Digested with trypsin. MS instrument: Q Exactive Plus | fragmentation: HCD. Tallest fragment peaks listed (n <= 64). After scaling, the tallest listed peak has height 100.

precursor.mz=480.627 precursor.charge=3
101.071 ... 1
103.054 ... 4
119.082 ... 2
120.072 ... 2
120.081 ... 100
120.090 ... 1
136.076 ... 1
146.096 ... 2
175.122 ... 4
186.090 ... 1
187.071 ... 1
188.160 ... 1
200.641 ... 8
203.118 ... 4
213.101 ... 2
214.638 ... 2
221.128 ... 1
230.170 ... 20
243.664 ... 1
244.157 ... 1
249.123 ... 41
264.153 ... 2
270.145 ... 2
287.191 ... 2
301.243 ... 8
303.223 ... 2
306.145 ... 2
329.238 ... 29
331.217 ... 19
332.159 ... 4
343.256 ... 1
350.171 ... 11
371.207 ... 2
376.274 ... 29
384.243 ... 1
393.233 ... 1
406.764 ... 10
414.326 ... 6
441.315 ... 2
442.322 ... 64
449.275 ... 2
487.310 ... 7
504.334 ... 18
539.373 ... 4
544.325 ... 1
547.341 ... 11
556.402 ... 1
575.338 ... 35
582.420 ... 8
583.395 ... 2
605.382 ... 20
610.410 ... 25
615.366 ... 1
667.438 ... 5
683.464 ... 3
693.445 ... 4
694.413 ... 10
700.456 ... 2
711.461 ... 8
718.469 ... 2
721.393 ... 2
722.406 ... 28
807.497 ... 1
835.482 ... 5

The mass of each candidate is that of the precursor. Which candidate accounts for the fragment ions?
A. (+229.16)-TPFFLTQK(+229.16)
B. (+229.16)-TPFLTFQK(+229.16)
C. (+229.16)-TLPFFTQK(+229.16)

A, which is (+229.16)-TPFFLTQK(+229.16).

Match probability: 0.99
Fragment matches:
120.081	imm(F)
575.338	b3+
376.274	y1+
722.406	b4+
230.170	whole tag
605.382	y3+
331.217	b1+
504.334	y2+
547.341	a3+
694.413	a4+
487.310	y2-NH3+
835.482	b5+
700.456	y4-H2O+
718.469	y4+
303.223	a1+
244.157	y2-NH3++
807.497	a5+
101.071	imm(Q)